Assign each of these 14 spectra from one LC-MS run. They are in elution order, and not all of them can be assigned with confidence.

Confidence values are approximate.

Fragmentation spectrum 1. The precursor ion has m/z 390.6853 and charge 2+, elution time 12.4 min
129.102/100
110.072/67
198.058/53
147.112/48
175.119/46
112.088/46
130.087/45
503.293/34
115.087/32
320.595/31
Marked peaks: 175.119 is y1, 112.088 is R-17 immonium
What it could be:
- KGDMSSR [40%]
- something else [60%]

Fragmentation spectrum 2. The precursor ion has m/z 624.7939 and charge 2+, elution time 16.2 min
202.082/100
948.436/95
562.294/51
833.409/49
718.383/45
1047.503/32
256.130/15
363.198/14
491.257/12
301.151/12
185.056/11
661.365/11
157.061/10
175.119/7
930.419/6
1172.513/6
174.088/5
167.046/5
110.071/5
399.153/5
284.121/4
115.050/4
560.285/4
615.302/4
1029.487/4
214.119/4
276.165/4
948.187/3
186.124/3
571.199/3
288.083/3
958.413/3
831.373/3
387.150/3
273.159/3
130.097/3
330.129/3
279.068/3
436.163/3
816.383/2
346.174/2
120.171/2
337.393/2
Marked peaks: nothing assigned
What it could be: none found

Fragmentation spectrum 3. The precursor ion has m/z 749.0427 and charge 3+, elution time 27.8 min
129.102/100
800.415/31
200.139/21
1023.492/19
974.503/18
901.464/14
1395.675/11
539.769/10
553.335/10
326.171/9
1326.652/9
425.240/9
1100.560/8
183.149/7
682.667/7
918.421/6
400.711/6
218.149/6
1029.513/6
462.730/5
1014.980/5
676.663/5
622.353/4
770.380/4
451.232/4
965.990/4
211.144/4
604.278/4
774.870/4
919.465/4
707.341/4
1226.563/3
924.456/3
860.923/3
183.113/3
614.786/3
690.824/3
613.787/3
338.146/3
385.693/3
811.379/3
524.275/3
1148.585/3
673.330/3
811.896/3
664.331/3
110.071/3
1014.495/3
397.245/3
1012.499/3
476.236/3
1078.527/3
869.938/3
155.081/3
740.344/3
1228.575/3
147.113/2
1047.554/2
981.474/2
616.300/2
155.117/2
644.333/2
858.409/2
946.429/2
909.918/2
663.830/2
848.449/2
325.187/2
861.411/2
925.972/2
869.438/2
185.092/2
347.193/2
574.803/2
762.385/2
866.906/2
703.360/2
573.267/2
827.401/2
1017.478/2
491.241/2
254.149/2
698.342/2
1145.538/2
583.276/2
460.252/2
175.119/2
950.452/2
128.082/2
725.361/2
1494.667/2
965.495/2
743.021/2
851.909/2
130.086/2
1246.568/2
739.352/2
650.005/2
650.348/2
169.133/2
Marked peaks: nothing assigned
What it could be: unknown

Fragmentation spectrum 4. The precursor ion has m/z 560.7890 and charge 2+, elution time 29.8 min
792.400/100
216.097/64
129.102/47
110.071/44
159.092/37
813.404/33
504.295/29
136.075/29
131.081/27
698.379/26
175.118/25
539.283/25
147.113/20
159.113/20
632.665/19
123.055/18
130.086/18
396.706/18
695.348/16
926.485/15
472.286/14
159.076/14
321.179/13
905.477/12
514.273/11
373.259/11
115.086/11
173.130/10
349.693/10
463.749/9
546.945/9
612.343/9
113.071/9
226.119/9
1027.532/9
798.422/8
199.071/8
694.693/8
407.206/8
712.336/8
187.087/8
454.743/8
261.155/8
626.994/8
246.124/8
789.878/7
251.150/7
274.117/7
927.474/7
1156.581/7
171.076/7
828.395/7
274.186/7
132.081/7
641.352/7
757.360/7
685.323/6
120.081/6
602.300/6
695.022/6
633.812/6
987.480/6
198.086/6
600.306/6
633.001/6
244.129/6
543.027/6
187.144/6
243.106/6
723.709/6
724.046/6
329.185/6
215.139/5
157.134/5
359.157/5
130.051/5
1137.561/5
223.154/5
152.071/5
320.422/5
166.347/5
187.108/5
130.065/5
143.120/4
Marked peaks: 175.118 is y1, 695.348 is y6, 792.400 is y7, 396.706 is y7^2, 905.477 is y8, 216.097 is b2, 329.185 is b3, 198.086 is b2-18, 199.071 is b2-17, 120.081 is F immonium
What it could be:
- TNLPSNTAFR [55%]
- something else [45%]

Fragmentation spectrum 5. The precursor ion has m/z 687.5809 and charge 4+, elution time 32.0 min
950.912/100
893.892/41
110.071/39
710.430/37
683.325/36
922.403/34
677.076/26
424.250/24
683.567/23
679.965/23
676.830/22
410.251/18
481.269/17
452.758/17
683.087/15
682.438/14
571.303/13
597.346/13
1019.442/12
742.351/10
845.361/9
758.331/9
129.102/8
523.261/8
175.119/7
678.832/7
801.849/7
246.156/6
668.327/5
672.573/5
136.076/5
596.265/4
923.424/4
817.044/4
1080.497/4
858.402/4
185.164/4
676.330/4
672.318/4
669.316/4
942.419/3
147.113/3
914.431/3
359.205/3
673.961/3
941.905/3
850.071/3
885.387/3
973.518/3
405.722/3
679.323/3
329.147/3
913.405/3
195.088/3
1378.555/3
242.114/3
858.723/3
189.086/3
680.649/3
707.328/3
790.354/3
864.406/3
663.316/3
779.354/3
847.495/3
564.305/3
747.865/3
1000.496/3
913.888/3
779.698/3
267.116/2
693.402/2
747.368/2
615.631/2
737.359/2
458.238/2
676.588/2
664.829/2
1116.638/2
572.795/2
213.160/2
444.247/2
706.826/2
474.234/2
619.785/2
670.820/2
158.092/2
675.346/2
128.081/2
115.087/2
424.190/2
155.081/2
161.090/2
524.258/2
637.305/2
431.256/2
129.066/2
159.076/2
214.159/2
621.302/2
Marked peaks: nothing assigned
What it could be: no reliable match

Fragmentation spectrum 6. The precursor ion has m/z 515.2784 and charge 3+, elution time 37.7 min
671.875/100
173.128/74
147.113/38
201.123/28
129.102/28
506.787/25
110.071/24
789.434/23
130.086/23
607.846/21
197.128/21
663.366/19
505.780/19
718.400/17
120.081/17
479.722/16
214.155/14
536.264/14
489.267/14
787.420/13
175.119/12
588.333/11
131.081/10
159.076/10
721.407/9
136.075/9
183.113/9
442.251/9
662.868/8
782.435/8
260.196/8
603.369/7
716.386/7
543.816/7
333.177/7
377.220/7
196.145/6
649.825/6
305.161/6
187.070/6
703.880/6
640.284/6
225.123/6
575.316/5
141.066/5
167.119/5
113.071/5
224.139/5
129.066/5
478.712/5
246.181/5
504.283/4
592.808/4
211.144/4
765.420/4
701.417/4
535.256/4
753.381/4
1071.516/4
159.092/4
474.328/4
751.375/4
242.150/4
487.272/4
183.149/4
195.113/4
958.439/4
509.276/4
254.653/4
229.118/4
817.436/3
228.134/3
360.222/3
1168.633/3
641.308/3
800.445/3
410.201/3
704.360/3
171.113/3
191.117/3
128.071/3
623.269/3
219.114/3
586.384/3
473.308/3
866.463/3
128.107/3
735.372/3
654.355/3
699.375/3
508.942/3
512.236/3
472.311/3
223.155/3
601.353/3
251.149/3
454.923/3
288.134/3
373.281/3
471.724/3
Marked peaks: nothing assigned
What it could be: no confident match

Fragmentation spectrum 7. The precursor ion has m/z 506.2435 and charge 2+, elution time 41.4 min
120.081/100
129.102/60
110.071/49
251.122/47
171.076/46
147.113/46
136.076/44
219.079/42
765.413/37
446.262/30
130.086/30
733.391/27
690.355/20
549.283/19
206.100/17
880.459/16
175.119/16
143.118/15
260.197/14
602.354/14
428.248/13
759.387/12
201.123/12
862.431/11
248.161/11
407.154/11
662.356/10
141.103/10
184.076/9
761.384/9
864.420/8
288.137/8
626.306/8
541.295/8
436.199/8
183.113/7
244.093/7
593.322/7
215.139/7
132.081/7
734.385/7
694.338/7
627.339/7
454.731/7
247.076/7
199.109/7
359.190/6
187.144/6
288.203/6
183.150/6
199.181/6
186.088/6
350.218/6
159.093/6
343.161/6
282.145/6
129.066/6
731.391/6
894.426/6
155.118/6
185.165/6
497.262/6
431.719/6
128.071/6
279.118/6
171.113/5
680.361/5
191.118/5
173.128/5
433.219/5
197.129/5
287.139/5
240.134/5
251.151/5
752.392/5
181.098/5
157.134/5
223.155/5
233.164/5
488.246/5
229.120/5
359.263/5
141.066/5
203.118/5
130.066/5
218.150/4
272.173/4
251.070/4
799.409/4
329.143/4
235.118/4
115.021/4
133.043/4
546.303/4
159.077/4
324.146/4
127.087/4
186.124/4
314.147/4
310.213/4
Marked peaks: 147.113 is y1, 260.197 is y2, 359.263 is y3, 602.354 is y5, 765.413 is y6, 247.076 is b2, 129.102 is y1-18, 130.086 is y1-17, 219.079 is a2, 343.161 is internal DQV, 407.154 is internal YDQ, 136.076 is Y immonium
What it could be:
- DMYDQVLK [75%]
- something else [25%]

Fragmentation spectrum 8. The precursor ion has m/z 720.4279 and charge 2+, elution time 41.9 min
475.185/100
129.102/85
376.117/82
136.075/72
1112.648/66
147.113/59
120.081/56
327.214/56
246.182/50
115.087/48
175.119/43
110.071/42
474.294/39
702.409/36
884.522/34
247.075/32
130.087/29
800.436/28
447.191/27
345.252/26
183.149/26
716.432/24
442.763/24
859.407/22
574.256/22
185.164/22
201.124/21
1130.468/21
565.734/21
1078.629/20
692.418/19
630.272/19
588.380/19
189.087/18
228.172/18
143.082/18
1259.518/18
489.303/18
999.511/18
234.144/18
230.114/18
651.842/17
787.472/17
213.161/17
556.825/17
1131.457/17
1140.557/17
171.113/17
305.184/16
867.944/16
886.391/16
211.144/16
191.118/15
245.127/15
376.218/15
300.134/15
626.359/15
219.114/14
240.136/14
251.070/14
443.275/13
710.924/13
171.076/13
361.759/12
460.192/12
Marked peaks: nothing assigned
What it could be: no confident match

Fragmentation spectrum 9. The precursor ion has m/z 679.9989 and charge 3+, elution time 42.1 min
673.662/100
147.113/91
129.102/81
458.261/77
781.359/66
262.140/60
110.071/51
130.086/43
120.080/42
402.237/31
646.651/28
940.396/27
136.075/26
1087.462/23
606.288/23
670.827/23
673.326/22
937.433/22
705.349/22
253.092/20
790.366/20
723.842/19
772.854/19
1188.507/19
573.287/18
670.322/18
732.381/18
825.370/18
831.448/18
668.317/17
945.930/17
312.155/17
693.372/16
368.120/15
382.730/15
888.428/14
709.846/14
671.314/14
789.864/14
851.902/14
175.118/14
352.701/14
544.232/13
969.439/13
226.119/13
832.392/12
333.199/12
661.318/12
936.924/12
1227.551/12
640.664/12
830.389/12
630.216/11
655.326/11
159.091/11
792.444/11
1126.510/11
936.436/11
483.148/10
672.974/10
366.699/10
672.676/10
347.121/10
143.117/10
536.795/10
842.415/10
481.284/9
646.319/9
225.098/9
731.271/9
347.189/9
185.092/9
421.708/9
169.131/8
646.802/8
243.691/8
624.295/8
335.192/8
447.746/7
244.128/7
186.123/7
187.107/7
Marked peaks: nothing assigned
What it could be: none found

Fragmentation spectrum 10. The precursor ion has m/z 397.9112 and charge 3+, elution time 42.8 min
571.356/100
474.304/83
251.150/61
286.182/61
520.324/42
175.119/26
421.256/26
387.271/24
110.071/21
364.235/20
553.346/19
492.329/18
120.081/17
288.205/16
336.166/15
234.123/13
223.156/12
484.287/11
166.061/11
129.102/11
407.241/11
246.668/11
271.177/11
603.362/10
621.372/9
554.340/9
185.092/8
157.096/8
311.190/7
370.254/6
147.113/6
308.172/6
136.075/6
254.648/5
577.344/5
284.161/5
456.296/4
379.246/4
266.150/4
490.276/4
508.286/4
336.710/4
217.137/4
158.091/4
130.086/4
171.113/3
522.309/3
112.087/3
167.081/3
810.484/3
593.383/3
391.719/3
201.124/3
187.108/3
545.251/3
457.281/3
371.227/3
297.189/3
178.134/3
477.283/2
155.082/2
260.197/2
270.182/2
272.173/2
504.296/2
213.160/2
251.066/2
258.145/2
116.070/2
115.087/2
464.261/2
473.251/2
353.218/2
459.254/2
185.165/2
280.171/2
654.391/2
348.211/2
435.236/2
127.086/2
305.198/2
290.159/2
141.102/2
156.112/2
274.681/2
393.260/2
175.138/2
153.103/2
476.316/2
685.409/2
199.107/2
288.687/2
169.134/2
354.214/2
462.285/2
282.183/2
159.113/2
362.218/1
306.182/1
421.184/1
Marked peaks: nothing assigned
What it could be: unknown

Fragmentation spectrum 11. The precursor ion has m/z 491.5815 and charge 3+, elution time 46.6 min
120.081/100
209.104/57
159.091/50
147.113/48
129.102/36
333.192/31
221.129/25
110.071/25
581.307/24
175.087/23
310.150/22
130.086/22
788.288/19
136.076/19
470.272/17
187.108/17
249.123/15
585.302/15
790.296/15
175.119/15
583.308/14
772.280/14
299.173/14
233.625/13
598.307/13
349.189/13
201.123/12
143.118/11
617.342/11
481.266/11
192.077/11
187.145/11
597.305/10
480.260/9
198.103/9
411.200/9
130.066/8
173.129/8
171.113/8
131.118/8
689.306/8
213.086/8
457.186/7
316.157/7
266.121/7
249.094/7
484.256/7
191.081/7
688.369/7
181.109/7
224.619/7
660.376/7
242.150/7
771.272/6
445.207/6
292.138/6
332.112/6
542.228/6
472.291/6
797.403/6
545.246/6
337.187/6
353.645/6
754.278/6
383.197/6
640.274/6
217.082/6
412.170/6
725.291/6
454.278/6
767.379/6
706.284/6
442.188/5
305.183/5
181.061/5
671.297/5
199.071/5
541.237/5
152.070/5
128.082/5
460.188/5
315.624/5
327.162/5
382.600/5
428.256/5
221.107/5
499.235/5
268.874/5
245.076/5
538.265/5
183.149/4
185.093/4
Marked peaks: nothing assigned
What it could be: unidentified

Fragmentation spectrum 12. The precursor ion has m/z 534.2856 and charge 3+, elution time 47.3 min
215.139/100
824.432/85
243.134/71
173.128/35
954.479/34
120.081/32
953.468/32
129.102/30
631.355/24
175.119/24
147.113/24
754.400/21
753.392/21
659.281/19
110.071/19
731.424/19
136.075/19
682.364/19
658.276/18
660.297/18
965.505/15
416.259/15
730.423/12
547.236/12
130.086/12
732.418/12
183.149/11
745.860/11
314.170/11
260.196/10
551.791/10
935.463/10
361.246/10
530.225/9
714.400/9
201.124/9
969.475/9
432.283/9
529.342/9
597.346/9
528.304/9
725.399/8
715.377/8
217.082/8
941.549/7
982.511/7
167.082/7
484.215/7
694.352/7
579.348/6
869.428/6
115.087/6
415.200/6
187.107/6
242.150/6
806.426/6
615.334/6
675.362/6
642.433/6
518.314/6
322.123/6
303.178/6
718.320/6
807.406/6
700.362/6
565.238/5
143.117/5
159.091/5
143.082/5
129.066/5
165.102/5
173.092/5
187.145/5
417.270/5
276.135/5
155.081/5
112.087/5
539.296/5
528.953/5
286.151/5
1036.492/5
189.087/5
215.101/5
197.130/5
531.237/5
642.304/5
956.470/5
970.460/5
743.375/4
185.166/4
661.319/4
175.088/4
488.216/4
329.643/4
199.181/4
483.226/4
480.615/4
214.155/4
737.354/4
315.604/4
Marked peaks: nothing assigned
What it could be: unknown

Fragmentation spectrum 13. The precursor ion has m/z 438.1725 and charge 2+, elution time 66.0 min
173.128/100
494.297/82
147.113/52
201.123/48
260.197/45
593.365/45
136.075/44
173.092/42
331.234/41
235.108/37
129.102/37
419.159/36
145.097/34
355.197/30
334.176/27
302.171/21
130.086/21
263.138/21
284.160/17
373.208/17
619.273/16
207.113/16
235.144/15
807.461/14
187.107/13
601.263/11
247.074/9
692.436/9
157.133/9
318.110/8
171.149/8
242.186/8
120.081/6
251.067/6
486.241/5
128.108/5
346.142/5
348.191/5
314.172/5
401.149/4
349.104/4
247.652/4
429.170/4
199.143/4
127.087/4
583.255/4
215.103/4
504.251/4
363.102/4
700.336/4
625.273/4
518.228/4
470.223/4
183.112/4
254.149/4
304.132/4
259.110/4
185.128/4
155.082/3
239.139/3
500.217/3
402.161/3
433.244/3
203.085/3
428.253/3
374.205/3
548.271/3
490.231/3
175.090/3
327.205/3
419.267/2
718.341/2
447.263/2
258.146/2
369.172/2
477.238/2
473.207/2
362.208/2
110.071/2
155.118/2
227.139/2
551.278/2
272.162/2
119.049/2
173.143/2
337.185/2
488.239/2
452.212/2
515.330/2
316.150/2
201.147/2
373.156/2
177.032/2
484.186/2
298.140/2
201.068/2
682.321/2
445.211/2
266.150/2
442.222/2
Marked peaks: nothing assigned
What it could be: none found
Seems to contain ions of: TVTAMDVVYALK [z=3] - 147.113 is y1, 201.123 is b2, 260.197 is y2, 302.171 is b3, 331.234 is y3, 373.208 is b4, 494.297 is y4, 504.251 is b5, 593.365 is y5, 619.273 is b6, 692.436 is y6, 718.341 is b7, 807.461 is y7

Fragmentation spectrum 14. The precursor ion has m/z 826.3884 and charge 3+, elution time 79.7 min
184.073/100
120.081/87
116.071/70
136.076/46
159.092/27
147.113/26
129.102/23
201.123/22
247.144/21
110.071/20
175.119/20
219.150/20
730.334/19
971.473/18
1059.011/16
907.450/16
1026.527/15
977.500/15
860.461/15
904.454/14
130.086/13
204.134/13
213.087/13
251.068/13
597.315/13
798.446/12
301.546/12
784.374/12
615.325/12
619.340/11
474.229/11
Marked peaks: nothing assigned
What it could be: no peptide assigned

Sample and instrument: The study covers Homo sapiens and Mus musculus. The sample was digested using trypsin. Fragmentation was done with HCD.